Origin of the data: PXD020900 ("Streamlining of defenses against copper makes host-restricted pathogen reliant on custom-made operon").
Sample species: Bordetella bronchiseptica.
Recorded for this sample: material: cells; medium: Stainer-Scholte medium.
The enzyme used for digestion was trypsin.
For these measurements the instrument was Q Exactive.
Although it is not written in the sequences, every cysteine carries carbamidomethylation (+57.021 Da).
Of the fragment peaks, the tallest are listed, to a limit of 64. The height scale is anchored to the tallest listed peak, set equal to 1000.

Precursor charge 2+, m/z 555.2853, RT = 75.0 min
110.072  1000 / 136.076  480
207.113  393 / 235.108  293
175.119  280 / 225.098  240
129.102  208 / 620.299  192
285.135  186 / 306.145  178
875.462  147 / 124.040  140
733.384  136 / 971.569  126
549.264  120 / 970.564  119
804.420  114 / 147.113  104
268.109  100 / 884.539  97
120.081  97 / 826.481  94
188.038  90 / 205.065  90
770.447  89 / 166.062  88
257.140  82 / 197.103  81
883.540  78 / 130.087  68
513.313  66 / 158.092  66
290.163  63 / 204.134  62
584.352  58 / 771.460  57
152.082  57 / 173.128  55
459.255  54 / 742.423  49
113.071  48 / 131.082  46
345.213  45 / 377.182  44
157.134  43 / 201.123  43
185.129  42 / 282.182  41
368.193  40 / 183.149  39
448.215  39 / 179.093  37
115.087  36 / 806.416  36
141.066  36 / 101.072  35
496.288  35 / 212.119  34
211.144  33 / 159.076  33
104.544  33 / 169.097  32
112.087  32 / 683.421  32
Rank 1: AYAALATSADR
Match confidence: 99%
Other possibilities: -
Modified residues: none
Mass error: +4.3 ppm
Matched intensity: 36%
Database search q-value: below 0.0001
Protein: Dihydroxy-acid dehydratase 1 (ilvD1, Q7WQA2)
Species: Bordetella bronchiseptica
Precursor neutral mass: 1108.556 Da
Residues the ladder does not order: A1-Y2, S8-D10
Annotation: {"112.087": "R-NH3 immonium", "136.076": "Y immonium", "158.092": "y1-NH3", "175.119": "y1", "207.113": "a2", "235.108": "b2", "306.145": "b3", "377.182": "b4", "448.215": "y4", "549.264": "y5", "620.299": "y6", "733.384": "y7", "804.420": "y8", "875.462": "y9"}
Probable second peptide in the scan: HSLSVAPIAGR/2 at m/z 554.32, with b2 225.098, y5 513.313, y6 584.352, y7 683.421, y8 770.447, y9 883.540, y10 970.564